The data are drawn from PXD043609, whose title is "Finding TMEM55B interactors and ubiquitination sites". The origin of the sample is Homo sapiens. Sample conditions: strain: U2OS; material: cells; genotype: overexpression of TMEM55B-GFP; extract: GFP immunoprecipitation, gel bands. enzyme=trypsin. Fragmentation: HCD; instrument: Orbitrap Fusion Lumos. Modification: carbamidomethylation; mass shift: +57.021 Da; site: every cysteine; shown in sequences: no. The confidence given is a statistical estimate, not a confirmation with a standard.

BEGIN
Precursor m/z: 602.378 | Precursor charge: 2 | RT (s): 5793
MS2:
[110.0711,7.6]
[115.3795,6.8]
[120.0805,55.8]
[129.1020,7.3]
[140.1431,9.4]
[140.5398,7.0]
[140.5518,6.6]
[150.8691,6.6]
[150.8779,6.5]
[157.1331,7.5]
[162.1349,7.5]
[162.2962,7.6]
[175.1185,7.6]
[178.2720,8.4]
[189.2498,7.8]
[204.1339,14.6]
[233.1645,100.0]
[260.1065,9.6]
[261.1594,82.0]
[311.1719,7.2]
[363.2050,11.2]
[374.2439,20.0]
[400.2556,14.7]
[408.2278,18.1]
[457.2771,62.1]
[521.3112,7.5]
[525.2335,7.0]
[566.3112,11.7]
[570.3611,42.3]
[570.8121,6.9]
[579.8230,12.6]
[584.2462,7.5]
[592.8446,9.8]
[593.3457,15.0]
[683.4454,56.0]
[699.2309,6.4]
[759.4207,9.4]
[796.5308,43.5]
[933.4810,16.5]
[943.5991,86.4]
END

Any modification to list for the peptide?
No modification to report.

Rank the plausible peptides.
FLFILLGPVGK
Match probability: 99%

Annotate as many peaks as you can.
204.1339 y2, 400.2556 y4, 457.2771 y5, 570.3611 y6, 683.4454 y7, 796.5308 y8, 943.5991 y9, 261.1594 b2, 408.2278 b3, 521.3112 b4, 129.1020 y1-H2O, 233.1645 a2, 311.1719 internal-GPVG, 374.2439 internal-LFI, 120.0805 F immonium